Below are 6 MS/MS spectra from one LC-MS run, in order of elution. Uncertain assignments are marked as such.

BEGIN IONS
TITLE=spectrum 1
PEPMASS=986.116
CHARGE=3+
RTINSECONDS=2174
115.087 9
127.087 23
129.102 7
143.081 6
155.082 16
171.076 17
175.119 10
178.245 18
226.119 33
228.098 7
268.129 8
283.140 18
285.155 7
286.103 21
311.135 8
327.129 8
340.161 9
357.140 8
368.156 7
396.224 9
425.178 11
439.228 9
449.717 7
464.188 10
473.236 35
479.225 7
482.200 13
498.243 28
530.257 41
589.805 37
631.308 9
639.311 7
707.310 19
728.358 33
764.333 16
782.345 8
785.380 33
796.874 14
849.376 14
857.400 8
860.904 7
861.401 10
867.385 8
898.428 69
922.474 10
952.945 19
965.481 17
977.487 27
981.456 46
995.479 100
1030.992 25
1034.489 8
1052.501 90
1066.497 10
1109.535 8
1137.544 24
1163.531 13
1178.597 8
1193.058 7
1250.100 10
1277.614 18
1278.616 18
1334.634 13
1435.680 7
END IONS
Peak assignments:
- y5, 473.236
- y6 +G, 530.257
- y7 +T, 631.308
- y8 +P, 728.358
- y9 +G, 785.380
- y10 +P[Oxidation], 898.428
- y10^2+, 449.717
- y11 +P, 995.479
- y11^2+, 498.243
- y12 +G, 1052.501
- y14 +PQ, 1277.614
- y14^2+, 639.311
- y15 +G, 1334.634
- y16 +T, 1435.680
- b3 +GGP[Oxidation], 228.098
- b26^2+, 1163.531
- y1-H2O, 129.102
- y12-H2O, 1034.489
- internal-GP-CO, 127.087
- internal-GP[Oxidation]-CO, 143.081
- internal-GP, 155.082
- internal-GP[Oxidation], 171.076
- internal-PQ, 226.119
- internal-GPP[Oxidation], 268.129
- internal-GPQ, 283.140
- internal-PGGD, 327.129
- internal-GPQG, 340.161
- y14 isotope, 1278.616
Candidate: GGP[Oxidation]GGP[Oxidation]GP[Oxidation]QGP[Oxidation]P[Oxidation]GKNGETGPQGPP[Oxidation]GPTGPGGDK (long shot)

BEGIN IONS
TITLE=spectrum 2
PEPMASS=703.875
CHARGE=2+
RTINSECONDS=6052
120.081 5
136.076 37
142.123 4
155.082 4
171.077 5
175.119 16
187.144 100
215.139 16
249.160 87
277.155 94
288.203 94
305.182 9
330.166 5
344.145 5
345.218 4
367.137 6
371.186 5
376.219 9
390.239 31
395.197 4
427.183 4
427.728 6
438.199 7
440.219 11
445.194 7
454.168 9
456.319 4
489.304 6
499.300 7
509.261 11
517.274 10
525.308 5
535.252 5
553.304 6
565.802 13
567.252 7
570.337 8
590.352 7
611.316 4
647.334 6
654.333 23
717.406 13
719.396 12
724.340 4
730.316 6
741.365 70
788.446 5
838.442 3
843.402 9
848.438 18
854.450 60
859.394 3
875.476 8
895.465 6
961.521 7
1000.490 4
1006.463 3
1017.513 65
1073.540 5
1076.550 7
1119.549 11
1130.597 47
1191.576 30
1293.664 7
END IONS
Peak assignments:
- y1 +R, 175.119
- y2 +I, 288.203
- y4 +ND, 517.274
- y5 +H, 654.333
- y6 +S, 741.365
- y6^2+, 371.186
- y7 +L, 854.450
- y7^2+, 427.728
- y8 +Y, 1017.513
- y8^2+, 509.261
- y9 +L, 1130.597
- y9^2+, 565.802
- y10 +Y, 1293.664
- y10^2+, 647.334
- b2 +IY, 277.155
- b3 +L, 390.239
- b4 +Y, 553.304
- b9, 1119.549
- y6-NH3, 724.340
- y8-NH3, 1000.490
- a2, 249.160
- a4, 525.308
- internal-HND, 367.137
- internal-YLY, 440.219
- internal-SHND, 454.168
- imm. Y, 136.076
Candidate: IYLYLSHNDIR (near certain)

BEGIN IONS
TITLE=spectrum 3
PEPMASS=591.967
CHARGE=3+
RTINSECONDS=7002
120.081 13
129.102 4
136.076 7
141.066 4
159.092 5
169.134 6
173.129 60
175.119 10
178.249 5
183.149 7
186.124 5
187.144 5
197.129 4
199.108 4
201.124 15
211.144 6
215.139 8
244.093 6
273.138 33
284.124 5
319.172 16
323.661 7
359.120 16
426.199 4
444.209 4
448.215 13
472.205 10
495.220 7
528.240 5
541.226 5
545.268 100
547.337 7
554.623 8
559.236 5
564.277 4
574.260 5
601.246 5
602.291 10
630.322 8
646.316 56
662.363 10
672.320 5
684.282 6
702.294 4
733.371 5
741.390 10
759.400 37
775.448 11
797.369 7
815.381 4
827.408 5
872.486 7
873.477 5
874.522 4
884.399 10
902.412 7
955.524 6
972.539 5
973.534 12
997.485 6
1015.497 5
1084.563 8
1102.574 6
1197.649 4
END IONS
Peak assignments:
- y1 +R, 175.119
- y3 +GS, 319.172
- y4 +E, 448.215
- y5 +P, 545.268
- y5^2+, 273.138
- y6 +T, 646.316
- y6^2+, 323.661
- y7 +L, 759.400
- y8 +L, 872.486
- y9 +T, 973.534
- y10 +E, 1102.574
- b2 +SL, 201.124
- b5 +N[Deamidated]N[Deamidated]Q, 559.236
- b6 +I, 672.320
- b8 +ET, 902.412
- b9 +L, 1015.497
- y5-NH3, 528.240
- y7-H2O, 741.390
- y9-H2O, 955.524
- y10-H2O, 1084.563
- y11-H2O, 1197.649
- b5-H2O, 541.226
- b8-H2O, 884.399
- b9-H2O, 997.485
- a2, 173.129
- internal-TL-CO, 187.144
- internal-TL-H2O, 197.129
- internal-TP, 199.108
- internal-TL, 215.139
- internal-N[Deamidated]Q, 244.093
- internal-PEG, 284.124
- internal-N[Deamidated]N[Deamidated]Q, 359.120
- internal-LN[Deamidated]N[Deamidated]Q, 472.205
Candidate: SLN[Deamidated]N[Deamidated]QIETLLTPEGSR (toss-up); or SLNN[Deamidated]Q[Deamidated]IETLLTPEGSR (long shot); or SLN[Deamidated]NQ[Deamidated]IETLLTPEGSR (long shot)
The site of the modification is ambiguous.

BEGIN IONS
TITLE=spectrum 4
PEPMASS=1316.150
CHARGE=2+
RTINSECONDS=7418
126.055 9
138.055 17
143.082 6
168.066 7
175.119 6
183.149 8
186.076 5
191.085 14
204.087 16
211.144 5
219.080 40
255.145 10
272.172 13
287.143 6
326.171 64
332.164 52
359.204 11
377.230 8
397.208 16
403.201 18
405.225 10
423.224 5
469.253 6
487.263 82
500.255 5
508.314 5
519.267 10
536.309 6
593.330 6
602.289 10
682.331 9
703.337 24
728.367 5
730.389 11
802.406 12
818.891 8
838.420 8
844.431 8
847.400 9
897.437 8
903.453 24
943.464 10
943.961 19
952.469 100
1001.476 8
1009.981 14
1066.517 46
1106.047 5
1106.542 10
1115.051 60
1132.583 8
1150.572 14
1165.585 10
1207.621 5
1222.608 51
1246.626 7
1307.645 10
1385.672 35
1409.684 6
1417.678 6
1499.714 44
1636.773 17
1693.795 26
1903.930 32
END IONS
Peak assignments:
- y1 +R, 175.119
- y2 +P, 272.172
- y3 +S, 359.204
- y4 +Q, 487.263
- y5 +D, 602.289
- y6 +T, 703.337
- y7 +V, 802.406
- y8 +T, 903.453
- y9 +Y, 1066.517
- y10 +V, 1165.585
- y11 +G, 1222.608
- y12 +Y, 1385.672
- y13 +N, 1499.714
- y14 +H, 1636.773
- y14^2+, 818.891
- y15 +G, 1693.795
- y15^2+, 847.400
- y17 +PL, 1903.930
- y17^2+, 952.469
- y18^2+ +D, 1009.981
- y20^2+ +PL, 1115.051
- y21^2+ +A, 1150.572
- b2 +SM, 219.080
- b3 +L, 332.164
- b4 +A, 403.201
- b5 +P, 500.255
- b7 +LD, 728.367
- b11, 1132.583
- b12 +N, 1246.626
- b13 +Y, 1409.684
- y2-NH3, 255.145
- y4-H2O, 469.253
- y17-H2O^2+, 943.464
- y17-NH3^2+, 943.961
- y18-NH3^2+, 1001.476
- y20-H2O^2+, 1106.047
- y20-NH3^2+, 1106.542
- a2, 191.085
- p-NH3^2+, 1307.645
- internal-PL-CO, 183.149
- internal-PL, 211.144
- internal-PLD, 326.171
- internal-APLD, 397.208
- internal-PLGH, 405.225
- internal-PLDP, 423.224
- internal-PLGHN, 519.267
- internal-PLDPL, 536.309
- internal-PLDPLG, 593.330
- internal-PLGHNY, 682.331
Candidate: SMLAPLDPLGHNYGVYTVTDQSPR (near certain)

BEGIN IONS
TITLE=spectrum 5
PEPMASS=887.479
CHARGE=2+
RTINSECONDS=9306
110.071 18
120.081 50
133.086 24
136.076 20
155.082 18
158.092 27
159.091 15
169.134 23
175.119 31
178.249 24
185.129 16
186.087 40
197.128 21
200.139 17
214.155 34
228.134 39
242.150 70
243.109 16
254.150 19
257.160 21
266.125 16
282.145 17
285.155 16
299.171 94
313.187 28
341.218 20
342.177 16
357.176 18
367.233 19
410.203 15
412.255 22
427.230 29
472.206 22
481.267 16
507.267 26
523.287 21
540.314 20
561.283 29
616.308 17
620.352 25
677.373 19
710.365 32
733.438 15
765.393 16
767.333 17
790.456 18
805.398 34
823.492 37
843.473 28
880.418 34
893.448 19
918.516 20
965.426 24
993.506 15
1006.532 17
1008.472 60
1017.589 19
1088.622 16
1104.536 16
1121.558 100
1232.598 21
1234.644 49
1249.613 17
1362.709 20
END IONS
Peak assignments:
- y1 +R, 175.119
- y6, 765.393
- y7 +D, 880.418
- y8 +L, 993.506
- y9 +Q, 1121.558
- y9^2+, 561.283
- y10 +Q, 1249.613
- y11 +L, 1362.709
- y12^2+ +G, 710.365
- b2 +LA, 185.129
- b3 +G, 242.150
- b5 +LG, 412.255
- y1-NH3, 158.092
- y9-NH3, 1104.536
- y10-NH3, 1232.598
- y10-H2O^2+, 616.308
- b12-H2O, 1234.644
- a3, 214.155
- internal-GLG, 228.134
- internal-GLQ, 299.171
- internal-GLGL, 341.218
- internal-QLD, 357.176
- internal-GLQQ, 427.230
- internal-LDE[Carbamidomethyl]G, 472.206
- imm. F, 120.081
Candidate: LAGLGLQQLDE[Carbamidomethyl]GLFSR (likely)

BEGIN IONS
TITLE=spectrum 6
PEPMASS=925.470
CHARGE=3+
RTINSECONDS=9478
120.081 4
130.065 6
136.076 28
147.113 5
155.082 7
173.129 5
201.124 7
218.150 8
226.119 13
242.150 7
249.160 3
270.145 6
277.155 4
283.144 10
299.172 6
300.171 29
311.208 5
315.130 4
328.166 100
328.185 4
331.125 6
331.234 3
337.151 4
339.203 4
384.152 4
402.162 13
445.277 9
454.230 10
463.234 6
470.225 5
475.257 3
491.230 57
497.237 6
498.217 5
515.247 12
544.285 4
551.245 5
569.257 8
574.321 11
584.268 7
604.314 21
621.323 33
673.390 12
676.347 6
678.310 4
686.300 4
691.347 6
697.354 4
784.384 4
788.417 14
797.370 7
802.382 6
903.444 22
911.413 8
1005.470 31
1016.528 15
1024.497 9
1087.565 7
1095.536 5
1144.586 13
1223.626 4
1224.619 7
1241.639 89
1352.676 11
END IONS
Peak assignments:
- y1 +K, 147.113
- y2 +A, 218.150
- y3 +L, 331.234
- y4 +N, 445.277
- y5 +E, 574.321
- y6 +V, 673.390
- y7 +D, 788.417
- y8 +D, 903.444
- y9 +L, 1016.528
- y10 +A, 1087.565
- y10^2+, 544.285
- y11 +G, 1144.586
- y12 +P, 1241.639
- y12^2+, 621.323
- b2 +[Formyl]-WL, 328.166
- b3 +Y, 491.230
- b4 +L, 604.314
- b5 +S, 691.347
- b8 +ENA, 1005.470
- y2-NH3, 201.124
- y12-H2O, 1223.626
- y12-NH3, 1224.619
- y13-NH3, 1352.676
- y13-H2O^2+, 676.347
- b6-H2O, 802.382
- a2, 300.171
- a3, 463.234
- internal-PG, 155.082
- internal-QP, 226.119
- internal-LQ, 242.150
- internal-LY-CO, 249.160
- internal-LY, 277.155
- internal-NAL, 299.172
- internal-ENA, 315.130
- internal-SEN, 331.125
- internal-LQP, 339.203
- internal-SENA, 402.162
- internal-PGALD, 454.230
- internal-PGALDD, 569.257
- imm. Y, 136.076
Candidate: [Formyl]-WLYLSENALSSLQPGALDDVENLAK (very likely)

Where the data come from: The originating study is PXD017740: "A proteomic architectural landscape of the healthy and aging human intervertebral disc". Derived from Homo sapiens. Recorded for this sample: material: intervertebral disc; extract: 4M guanidine hydrochloride extract, tryptic peptides; fraction: high pH reversed-phase fraction 2. Digested with trypsin. Instrument: Orbitrap Fusion Lumos (fragmentation by HCD).